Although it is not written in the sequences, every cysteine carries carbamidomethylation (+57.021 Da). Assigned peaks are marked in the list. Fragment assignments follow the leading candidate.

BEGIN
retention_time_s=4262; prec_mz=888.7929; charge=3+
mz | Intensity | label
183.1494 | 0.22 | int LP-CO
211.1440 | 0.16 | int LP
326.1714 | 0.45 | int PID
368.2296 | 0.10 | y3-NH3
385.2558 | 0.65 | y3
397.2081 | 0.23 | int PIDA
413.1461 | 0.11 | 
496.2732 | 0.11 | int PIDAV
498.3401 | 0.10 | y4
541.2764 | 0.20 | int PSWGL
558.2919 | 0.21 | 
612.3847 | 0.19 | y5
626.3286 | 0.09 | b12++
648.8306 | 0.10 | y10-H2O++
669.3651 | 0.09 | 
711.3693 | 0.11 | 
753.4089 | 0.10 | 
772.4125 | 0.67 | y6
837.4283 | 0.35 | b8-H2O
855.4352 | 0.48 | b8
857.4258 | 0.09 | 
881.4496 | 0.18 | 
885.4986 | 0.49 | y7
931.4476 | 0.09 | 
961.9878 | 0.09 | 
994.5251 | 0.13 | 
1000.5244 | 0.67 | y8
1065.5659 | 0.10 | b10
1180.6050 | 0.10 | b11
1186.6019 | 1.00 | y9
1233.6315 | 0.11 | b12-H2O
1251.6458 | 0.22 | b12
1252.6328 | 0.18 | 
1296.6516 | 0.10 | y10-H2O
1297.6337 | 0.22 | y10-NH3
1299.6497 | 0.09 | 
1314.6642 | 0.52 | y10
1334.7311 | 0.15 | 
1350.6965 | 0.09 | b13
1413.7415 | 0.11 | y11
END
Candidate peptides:
* EGKPSWGLPIDAVQWDICNLPLR (99%)
Formula: C121H186N32O34S | Calculated mass: 2663.3530 Da | Share of listed intensity explained: 83% | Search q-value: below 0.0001 | Source protein: tRNA (guanine(6)-N(2))-methyltransferase THUMP3 (THUMPD3, Q9BV44) | Position in protein: 374-396 | Species: Homo sapiens | Neutral mass: 2663.357 Da

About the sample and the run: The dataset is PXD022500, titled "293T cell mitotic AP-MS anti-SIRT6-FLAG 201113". The sample material stems from Homo sapiens. Sample details: strain: HEK293T; material: cells; treatment: paclitaxel (mitotic arrest); time: mitosis; medium: DMEM with 10% fetal bovine serum; extract: anti-FLAG immunoprecipitation, in-gel digest. Digestion was done with trypsin. MS instrument: Q Exactive HF | fragmentation: HCD.